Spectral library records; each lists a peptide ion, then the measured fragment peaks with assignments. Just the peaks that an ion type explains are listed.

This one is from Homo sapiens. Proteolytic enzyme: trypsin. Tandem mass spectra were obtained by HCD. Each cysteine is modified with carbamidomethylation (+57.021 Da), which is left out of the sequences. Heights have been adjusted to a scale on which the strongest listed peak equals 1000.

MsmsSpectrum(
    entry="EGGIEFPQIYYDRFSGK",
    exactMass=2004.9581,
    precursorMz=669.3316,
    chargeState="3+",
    ms2={
    120.082: (1000, "immonium F"),
    687.350: (807, "y11++"),
    1035.495: (354, "y8+"),
    136.076: (340, "immonium Y"),
    129.103: (325, "y1-H2O+"),
    339.168: (304, "b4-H2O+"),
    147.114: (293, "y1+"),
    169.062: (239, "b2-H2O+"),
    760.883: (237, "y12++"),
    1148.581: (226, "y9+"),
    101.072: (204, "immonium Q"),
    102.056: (199, "a1+"),
    130.087: (191, "y1-NH3+"),
    872.432: (179, "y7+"),
    339.205: (176, "internal PQI"),
    204.135: (166, "y2+"),
    244.094: (157, "b3+"),
    372.193: (126, "internal IEF-H2O"),
    594.340: (122, "y5+"),
    468.211: (114, "b5-H2O+"),
    373.190: (113, "internal FPQ"),
    630.311: (106, "y10-NH3++"),
    816.403: (103, "y13-H2O++"),
    159.077: (86, "a2+"),
    825.406: (86, "y13++"),
    187.073: (84, "b2+"),
    300.157: (76, "internal GIE"),
    390.204: (71, "internal IEF"),
    216.099: (66, "a3+"),
    291.168: (57, "y3+"),
    639.326: (57, "y10++ isotope"),
    226.083: (54, "b3-H2O+"),
    638.822: (53, "y10++"),
    1276.634: (53, "y10+"),
    186.125: (48, "y2-H2O+")
}
)
Conf.: very strong